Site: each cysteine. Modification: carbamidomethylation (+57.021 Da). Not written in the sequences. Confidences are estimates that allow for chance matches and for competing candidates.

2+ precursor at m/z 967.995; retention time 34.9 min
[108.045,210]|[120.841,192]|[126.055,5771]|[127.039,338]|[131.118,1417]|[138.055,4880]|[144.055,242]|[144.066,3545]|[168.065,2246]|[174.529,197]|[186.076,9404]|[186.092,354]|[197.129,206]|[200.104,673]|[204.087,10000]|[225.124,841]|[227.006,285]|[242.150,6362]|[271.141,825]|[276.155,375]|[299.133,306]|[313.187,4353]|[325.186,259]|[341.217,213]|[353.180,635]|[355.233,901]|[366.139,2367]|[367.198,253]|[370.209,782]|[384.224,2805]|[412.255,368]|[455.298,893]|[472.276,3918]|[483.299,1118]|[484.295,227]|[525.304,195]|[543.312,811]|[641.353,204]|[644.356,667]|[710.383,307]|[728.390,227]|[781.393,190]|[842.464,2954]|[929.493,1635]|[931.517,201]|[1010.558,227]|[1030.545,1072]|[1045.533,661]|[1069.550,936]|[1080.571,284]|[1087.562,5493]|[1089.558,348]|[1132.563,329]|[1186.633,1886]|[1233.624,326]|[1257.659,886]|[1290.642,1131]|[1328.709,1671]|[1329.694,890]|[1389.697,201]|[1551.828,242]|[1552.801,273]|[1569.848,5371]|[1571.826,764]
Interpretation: LQAAVGTSPTTAPVEK with O-linked sugar of composition HexNAc1Hex1 (+365.132 Da); the site is not settled
Est. probability: 90%
Competing matches: -
Assigned peaks: y2 = 276.155 | y4 = 472.276 | y5 = 543.312 | y6 = 644.356 | y8 = 842.464 | y9 = 929.493 | y10 = 1030.545 | y11 = 1087.562 | y12 = 1186.633 | y13 = 1257.659 | y14 = 1328.709 | b2 = 242.150 | b3 = 313.187 | b4 = 384.224 | b5 = 483.299 | b7 = 641.353 | b8 = 728.390 | y5-H2O = 525.304 | y11-H2O = 1069.550 | b2-NH3 = 225.124 | b4-NH3 = 367.198 | b8-H2O = 710.383 | b12-H2O = 1080.571 | a5 = 455.298 | HexNAc fragment = 138.055 | HexNAc fragment = 144.066 | HexNAc-2H2O = 168.065 | HexNAc-H2O = 186.076 | HexNAc = 204.087 | HexHexNAc = 366.139 | Y0 = 1569.848 | internal PV = 197.129 | internal QA = 200.104 | internal QAA = 271.141 | internal QAAV = 370.209

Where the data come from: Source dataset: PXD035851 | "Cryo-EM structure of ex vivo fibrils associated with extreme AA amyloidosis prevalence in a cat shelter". This sample is of Felis catus origin. Experimental condition: strain: domestic short hair; material: kidney; health: AA amyloidosis with renal failure; setting: animal shelter. Protease used: trypsin. The spectra come from Q Exactive, and fragmentation was by HCD.